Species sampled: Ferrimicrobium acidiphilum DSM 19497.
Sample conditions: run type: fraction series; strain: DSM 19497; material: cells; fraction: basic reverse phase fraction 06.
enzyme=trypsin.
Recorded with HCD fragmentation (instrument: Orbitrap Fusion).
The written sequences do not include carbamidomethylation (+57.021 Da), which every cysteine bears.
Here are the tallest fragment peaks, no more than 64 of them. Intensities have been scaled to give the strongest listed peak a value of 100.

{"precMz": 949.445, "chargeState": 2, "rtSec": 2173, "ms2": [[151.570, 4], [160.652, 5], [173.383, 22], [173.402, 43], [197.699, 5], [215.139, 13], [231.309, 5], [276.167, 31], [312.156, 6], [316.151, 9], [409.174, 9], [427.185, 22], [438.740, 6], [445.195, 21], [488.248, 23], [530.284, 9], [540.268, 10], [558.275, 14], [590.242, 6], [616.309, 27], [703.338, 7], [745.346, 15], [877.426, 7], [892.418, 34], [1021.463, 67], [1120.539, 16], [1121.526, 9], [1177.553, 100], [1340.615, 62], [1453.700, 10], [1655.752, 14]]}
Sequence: EISDLYGVEFEGAPDTR
Match probability: 0.99
Next best: none close
PTMs: none
Monoisotopic mass: 1896.8741 Da
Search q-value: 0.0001
Source protein: Formate hydrogenlyase subunit 5 (hycE, A0A0D8FQX4)
Residues: 91-107
Species: Ferrimicrobium acidiphilum
Measured neutral mass: 1896.875 Da
Fragment annotation:
y2 276.17
y4 488.25
y6 616.31
y7 745.35
y8 892.42
y9 1021.46
y10 1120.54
y11 1177.55
y12 1340.62
y13 1453.70
y15 1655.75
b4 445.20
b5 558.28
b8 877.43
b3-18 312.16
b4-18 427.19
b5-18 540.27
b6-18 703.34
a2 215.14
a5 530.28
internal ISD 316.15